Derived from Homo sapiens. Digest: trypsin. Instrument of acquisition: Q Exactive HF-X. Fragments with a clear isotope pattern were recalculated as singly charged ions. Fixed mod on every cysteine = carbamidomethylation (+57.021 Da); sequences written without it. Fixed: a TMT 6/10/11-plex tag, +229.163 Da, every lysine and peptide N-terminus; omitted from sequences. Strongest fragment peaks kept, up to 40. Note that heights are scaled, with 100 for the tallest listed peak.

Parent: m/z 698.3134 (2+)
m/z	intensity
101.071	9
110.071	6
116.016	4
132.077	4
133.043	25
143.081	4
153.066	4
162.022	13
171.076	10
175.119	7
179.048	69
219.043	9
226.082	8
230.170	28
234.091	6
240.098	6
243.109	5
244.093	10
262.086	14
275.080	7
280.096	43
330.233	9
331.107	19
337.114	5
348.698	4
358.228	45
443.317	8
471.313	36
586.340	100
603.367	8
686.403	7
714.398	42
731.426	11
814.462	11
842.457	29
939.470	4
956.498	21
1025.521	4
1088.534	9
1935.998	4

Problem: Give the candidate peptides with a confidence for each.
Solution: QIDQQNCTC - near certain

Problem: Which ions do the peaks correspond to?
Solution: 179.048 y1; 280.096 y2; 358.228 b1; 471.313 b2; 586.340 b3; 714.398 b4; 842.457 b5; 956.498 b6; 262.086 y2-H2O; 939.470 b6-NH3; 330.233 a1; 443.317 a2; 686.403 a4; 814.462 a5; 243.109 int. QN; 244.093 int. DQ; 275.080 int. NC; 101.071 Imm-Q; 133.043 Imm-C(cam); 230.170 intact tag